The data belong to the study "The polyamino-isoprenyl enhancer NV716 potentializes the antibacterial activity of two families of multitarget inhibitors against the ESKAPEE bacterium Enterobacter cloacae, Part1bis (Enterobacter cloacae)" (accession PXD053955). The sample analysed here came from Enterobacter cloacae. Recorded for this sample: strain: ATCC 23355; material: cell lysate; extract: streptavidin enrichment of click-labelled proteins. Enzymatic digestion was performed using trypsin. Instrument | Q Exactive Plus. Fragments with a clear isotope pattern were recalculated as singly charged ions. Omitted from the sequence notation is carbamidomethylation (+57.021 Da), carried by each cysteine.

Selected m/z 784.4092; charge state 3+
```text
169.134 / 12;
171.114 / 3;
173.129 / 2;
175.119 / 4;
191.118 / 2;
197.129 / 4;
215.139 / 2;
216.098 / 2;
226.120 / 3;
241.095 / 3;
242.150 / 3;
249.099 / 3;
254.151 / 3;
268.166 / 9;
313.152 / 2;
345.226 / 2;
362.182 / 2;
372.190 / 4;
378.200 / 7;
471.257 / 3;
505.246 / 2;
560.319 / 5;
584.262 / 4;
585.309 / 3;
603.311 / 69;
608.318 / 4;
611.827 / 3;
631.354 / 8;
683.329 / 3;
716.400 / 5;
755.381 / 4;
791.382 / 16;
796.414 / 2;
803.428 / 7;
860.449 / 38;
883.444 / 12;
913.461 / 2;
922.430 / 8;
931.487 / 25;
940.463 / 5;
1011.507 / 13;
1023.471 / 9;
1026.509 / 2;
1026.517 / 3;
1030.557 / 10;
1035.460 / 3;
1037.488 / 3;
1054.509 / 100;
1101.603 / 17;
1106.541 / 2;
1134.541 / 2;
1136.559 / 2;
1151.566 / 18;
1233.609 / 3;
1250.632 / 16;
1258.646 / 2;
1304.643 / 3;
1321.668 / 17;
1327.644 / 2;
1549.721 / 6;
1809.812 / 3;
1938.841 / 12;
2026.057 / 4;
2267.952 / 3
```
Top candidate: [Carbamyl]-SQLVHFQGNPVAVAGSIPQSGSK
Reliability: 85%
Other candidates: anything else (15%)
Mods: carbamylation on the N-terminus
Monoisotopic mass: 2350.2030 Da
Measured neutral mass: 2350.206 Da
Assignments: 378.200 y4, 603.311 y6 +PQ, 716.400 y7 +I, 803.428 y8 +S, 860.449 y9 +G, 931.487 y10 +A, 1030.557 y11 +V, 1101.603 y12 +A, 372.190 b3 +[Carbamyl]-SQL, 471.257 b4 +V, 608.318 b5 +H, 755.381 b6 +F, 883.444 b7 +Q, 940.463 b8 +G, 1054.509 b9 +N, 1151.566 b10 +P, 1250.632 b11 +V, 1321.668 b12 +A, 241.095 b2-H2O, 1037.488 b9-NH3, 1134.541 b10-NH3, 1233.609 b11-NH3, 1304.643 b12-NH3, 1026.517 a9, 169.134 internal PV-CO, 171.114 internal VA, 197.129 internal PV, 216.098 internal QS, 226.120 internal PQ, 242.150 internal QL, 268.166 internal PVA, 313.152 internal PQS